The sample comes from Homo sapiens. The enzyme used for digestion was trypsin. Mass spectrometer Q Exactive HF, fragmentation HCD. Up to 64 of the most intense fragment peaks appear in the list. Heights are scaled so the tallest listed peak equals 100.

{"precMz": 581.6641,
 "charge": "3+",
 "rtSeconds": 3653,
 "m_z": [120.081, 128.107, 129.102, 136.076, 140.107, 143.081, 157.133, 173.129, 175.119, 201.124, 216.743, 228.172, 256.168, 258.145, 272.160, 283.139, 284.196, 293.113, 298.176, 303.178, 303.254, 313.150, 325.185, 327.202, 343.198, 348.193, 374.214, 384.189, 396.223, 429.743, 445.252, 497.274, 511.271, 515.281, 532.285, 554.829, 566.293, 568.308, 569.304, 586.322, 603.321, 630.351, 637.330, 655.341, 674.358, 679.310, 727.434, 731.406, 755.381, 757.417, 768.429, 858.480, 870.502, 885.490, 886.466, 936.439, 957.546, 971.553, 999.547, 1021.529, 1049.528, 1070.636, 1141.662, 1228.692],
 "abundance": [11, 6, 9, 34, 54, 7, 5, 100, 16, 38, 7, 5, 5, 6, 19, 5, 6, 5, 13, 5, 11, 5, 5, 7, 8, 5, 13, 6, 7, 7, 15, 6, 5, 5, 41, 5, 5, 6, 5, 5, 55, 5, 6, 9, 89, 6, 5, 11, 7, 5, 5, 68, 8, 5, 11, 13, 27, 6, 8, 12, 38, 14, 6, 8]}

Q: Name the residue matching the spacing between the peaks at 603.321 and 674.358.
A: A gap of 71.037 fits alanine (A), residue mass 71.037.

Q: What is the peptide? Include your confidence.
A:
1) SIAAATSALVK[Propionyl]AASAAQR, probable

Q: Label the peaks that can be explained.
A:
  143.081 int. AA
  173.129 a2+
  175.119 y1+
  201.124 b2+
  228.172 int. K[Propionyl]A-CO
  256.168 int. K[Propionyl]A
  272.160 b3+
  284.196 int. VK[Propionyl]
  303.178 y2+
  325.185 b4-H2O+
  327.202 int. K[Propionyl]AA
  343.198 b4+
  374.214 y3+
  396.223 b5-H2O+
  429.743 y8++
  445.252 y4+
  497.274 b6-H2O+
  515.281 b6+
  532.285 y5+
  603.321 y6+
  655.341 b8-H2O+
  674.358 y7+
  768.429 b9-H2O+
  858.480 y8+
  957.546 y9+
  1070.636 y10+
  1141.662 y11+
  1228.692 y12+